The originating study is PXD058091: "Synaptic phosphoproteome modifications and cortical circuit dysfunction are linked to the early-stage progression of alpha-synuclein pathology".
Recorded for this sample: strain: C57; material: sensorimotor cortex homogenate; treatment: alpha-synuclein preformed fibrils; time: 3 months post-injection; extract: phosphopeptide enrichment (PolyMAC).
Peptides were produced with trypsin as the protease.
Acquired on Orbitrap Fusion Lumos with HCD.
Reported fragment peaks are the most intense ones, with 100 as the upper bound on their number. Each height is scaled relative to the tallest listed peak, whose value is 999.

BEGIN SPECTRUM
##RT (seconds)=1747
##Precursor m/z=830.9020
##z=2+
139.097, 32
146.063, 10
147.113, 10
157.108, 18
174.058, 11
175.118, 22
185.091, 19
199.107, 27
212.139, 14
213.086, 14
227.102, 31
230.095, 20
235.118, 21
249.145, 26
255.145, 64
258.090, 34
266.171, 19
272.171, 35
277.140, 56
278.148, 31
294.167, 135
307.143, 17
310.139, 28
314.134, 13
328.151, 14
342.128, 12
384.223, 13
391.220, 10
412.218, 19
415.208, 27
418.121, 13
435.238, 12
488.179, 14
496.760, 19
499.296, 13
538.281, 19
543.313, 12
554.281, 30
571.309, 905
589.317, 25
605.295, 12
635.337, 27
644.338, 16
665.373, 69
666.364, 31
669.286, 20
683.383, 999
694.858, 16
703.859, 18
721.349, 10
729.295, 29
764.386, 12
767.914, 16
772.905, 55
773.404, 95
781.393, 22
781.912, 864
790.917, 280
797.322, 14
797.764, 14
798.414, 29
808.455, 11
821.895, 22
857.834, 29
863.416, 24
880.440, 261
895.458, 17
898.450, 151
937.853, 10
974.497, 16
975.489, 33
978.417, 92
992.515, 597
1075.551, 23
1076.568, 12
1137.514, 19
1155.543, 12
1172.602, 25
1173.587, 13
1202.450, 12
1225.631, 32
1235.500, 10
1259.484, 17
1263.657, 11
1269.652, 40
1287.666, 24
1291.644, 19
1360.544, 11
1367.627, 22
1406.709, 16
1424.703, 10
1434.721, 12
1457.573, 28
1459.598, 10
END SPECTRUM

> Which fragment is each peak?
175.12 is y1 +R, 272.17 is y2 +P, 499.30 is y5 +GGL, 683.38 is y7 +PS, 798.41 is y8 +D, 895.46 is y9 +P, 992.52 is y10 +P, 496.76 is y10²⁺, 1367.63 is y13 +PPT(ph), 294.17 is b2 +RH, 391.22 is b3 +P, 669.29 is b5 +PT(ph), 978.42 is b8 +PPD, 157.11 is y1-H2O, 255.15 is y2-NH3, 665.37 is y7-H2O, 974.50 is y10-H2O, 975.49 is y10-NH3, 1075.55 is y11-H3PO4, 538.28 is y11-H3PO4²⁺, 1172.60 is y12-H3PO4, 1269.65 is y13-H3PO4, 635.34 is y13-H3PO4²⁺, 1406.71 is y14-H3PO4, 703.86 is y14-H3PO4²⁺, 277.14 is b2-NH3, 571.31 is b5-H3PO4, 880.44 is b8-H3PO4, 1291.64 is b13-H3PO4, 694.86 is b14-H3PO4²⁺, 266.17 is a2, 781.91 is parent-H3PO4²⁺, 821.90 is parent-H2O²⁺, 185.09 is int PS, 213.09 is int PD, 235.12 is int HP, 310.14 is int PPD, 412.22 is int PSGGL

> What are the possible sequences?
RHPPT(ph)PPDPSGGLPR (99%)

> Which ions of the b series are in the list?
b2, b3, b5 and b8.

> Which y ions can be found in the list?
y1, y2, y5, y7, y8, y9, y10 and y13.